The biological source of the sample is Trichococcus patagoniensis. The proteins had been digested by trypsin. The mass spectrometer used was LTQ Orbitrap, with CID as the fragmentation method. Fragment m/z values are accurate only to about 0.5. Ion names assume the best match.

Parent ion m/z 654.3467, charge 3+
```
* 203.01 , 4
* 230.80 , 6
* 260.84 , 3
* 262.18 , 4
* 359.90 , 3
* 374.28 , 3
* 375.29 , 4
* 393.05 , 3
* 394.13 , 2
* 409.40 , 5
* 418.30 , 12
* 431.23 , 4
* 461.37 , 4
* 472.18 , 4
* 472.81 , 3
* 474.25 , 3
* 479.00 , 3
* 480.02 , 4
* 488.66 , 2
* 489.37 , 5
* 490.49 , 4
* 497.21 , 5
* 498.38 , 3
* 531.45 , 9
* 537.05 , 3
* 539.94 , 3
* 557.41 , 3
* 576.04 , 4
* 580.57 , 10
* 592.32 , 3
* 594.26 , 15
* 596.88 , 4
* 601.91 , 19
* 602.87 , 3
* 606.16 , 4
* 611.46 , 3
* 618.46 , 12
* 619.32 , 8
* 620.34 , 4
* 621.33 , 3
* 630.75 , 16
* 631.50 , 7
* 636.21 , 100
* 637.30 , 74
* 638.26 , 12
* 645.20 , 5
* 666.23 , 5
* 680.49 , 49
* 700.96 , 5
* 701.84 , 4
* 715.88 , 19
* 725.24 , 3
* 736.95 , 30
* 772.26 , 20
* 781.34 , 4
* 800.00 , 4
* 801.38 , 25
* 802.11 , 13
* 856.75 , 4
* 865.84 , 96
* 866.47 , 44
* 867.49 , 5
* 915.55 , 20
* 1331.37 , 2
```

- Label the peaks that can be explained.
  a2 at 203.01, y3 at 418.30, y4 at 531.45, y10²⁺ at 580.57, b11²⁺ or b5 at 601.91, y11²⁺ at 630.75, b12²⁺ at 666.23, y12²⁺ at 680.49, b13²⁺ at 715.88, y13²⁺ at 736.95, b14²⁺ at 772.26, y14²⁺ or b15²⁺ at 801.38, y15²⁺ at 865.84, y16²⁺ at 915.55

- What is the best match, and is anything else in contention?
  MVEEIVTSEGQKVLGWR (99%)

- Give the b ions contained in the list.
  b12, b13 and b14.